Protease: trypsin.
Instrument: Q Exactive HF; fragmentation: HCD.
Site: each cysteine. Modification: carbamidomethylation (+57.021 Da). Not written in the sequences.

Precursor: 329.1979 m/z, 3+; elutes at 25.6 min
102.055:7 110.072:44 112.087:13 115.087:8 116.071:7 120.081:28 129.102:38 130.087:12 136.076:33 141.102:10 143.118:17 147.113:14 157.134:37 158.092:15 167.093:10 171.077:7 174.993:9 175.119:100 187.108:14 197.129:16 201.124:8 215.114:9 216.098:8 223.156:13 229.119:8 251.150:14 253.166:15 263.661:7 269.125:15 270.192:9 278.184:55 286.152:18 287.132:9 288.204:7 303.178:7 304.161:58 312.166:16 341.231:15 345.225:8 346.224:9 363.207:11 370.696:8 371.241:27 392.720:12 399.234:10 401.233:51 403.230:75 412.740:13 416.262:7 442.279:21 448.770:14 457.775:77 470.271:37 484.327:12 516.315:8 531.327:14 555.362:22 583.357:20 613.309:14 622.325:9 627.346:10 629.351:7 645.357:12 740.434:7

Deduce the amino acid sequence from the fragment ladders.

The neutral mass is 984.572 Da for the 3+ precursor at m/z 329.1979.

y ions, from the C-terminus, starting at water plus a proton (19.018):
y1 175.119: +156.101 = R
y2 304.161: +129.042 = E
y3 403.230: +99.069 = V
y4 516.315: +113.085 = L/I
y5 645.357: +129.042 = E
Mass difference, last y ion to MH+: 340.22 = a gap that this step does not resolve

From the N-terminus, the b series, with one proton (1.007) as its origin:
b 341.231: +340.224 = a gap that this step does not resolve
b 470.271: +129.040 = E
b 583.357: +113.086 = L/I
Delta mass, final b ion to full peptide (MH+ minus water): 384.21 = a gap that this step does not resolve

Putting the steps together: <340.224>ELVER. This is not a full sequence. Leu and Ile weigh the same, so both are written L.

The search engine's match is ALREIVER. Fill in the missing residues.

340.224: ALR, 340.222 by calculation
Its calculated mass is 984.572 Da, and the precursor gives 984.572.

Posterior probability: 99%
Annotated peaks:
| m/z | ion |
|---|---|
| 175.12 | y(1) |
| 457.78 | y(7)^2+ |
| 403.23 | y(3) |
| 304.16 | y(2) |
| 401.23 | y(6)^2+ |
| 157.13 | a(2) |
| 470.27 | b(4) |
| 555.36 | a(5) |
| 442.28 | a(4) |
| 583.36 | b(5) |
| 286.15 | y(2)-H2O |
| 158.09 | y(1)-NH3 |
| 341.23 | b(3) |
| 448.77 | y(7)-H2O^2+ |
| 112.09 | immonium R-NH3 |
| 392.72 | y(6)-NH3^2+ |
| 645.36 | y(5) |
| 627.35 | y(5)-H2O |
| 399.23 | int(LRE) |
| 287.13 | y(2)-NH3 |
| 270.19 | int(LR) |
| 516.32 | y(4) |
| 201.12 | int(VE-CO) |
| 229.12 | int(VE) |
| 102.06 | immonium E |